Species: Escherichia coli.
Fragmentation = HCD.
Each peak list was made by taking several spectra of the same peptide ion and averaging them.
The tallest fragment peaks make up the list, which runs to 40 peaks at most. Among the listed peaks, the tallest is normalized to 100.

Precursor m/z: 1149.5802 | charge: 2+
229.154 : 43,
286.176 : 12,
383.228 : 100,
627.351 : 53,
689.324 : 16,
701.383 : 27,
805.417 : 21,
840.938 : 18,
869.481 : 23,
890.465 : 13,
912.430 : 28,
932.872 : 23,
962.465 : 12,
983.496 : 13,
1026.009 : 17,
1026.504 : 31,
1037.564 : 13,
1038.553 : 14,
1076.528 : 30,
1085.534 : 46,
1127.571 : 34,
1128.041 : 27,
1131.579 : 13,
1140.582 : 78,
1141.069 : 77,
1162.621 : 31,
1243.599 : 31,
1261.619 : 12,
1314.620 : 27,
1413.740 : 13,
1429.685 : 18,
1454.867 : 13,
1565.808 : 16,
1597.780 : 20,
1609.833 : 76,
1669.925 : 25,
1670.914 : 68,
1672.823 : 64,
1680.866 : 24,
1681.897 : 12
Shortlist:
  FGQGEVAPVVAPAPAPAPEVQTK + a potassium ion in place of a proton (+37.956 Da) (site open)	60%
What each peak is: 701.383: y_6, 869.481: y_8, 983.496: y_20++, 1037.564: y_10, 1038.553: y_10 M+1, 1140.582: parent-H2O++, 1141.069: parent-NH3++, 1243.599: b_13-H2O, 1261.619: b_13, 1429.685: b_15, 1597.780: b_17